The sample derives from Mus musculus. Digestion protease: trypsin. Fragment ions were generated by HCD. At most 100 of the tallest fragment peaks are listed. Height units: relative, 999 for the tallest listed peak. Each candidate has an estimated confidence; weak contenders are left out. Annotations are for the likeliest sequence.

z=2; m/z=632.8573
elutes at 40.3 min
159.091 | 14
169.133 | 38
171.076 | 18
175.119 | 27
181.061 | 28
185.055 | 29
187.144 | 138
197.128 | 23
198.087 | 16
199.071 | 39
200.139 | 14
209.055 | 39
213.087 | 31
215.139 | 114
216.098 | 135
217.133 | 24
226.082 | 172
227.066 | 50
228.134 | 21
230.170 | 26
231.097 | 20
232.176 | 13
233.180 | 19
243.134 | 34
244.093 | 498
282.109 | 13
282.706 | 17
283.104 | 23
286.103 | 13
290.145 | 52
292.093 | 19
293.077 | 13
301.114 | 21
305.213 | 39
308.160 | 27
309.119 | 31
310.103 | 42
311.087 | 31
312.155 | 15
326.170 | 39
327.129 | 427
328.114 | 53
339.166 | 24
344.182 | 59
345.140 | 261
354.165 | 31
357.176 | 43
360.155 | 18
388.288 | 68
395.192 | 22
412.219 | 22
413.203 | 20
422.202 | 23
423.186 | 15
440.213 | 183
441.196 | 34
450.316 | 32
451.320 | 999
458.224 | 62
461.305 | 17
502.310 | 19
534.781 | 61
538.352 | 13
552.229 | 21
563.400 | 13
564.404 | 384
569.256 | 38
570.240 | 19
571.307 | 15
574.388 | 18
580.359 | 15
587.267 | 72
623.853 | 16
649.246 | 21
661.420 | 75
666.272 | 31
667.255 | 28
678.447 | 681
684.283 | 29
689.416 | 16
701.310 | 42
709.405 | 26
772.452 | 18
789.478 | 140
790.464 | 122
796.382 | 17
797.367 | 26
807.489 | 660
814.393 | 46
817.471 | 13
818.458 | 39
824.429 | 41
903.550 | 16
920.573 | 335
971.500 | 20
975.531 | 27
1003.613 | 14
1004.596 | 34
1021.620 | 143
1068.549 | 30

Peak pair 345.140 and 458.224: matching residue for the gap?
Spacing 113.084 -> leucine or isoleucine (L/I), residue mass 113.084.

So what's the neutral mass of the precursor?
1263.700 Da = 2 × (m/z − 1.00728).

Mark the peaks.
451.320 y1 +K[TMTpro] | 564.404 y2 +L | 678.447 y3 +N | 807.489 y4 +E | 920.573 y5 +L | 1021.620 y6 +T | 244.093 b2 +NE | 345.140 b3 +T | 458.224 b4 +L | 587.267 b5 +E | 701.310 b6 +N | 814.393 b7 +L | 661.420 y3-NH3 | 789.478 y4-H2O | 790.464 y4-NH3 | 903.550 y5-NH3 | 1003.613 y6-H2O | 1004.596 y6-NH3 | 502.310 y6-H2O²⁺ | 226.082 b2-H2O | 227.066 b2-NH3 | 327.129 b3-H2O | 328.114 b3-NH3 | 440.213 b4-H2O | 441.196 b4-NH3 | 569.256 b5-H2O | 570.240 b5-NH3 | 684.283 b6-NH3 | 796.382 b7-H2O | 797.367 b7-NH3 | 216.098 a2 | 623.853 precursor-H2O²⁺ | 187.144 int(TL-CO) | 197.128 int(TL-H2O) | 200.139 int(NL-CO) | 213.087 int(ET-H2O) | 215.139 int(TL) | 228.134 int(NL) | 231.097 int(ET) | 243.134 int(LE) | 326.170 int(ETL-H2O) | 339.166 int(LEN-H2O) | 344.182 int(ETL) | 357.176 int(LEN) | 305.213 cleaved tag

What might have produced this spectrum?
NETLENLK[TMTpro]
Conf.: near certain, 99%

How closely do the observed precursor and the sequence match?
Calc. m/z 632.8570, error +0.4 ppm.

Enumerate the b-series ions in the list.
b2, b3, b4, b5, b6 and b7.

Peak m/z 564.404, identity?
The peak at m/z 564.404 is y2: the last 2 residues (LK), charge 1+.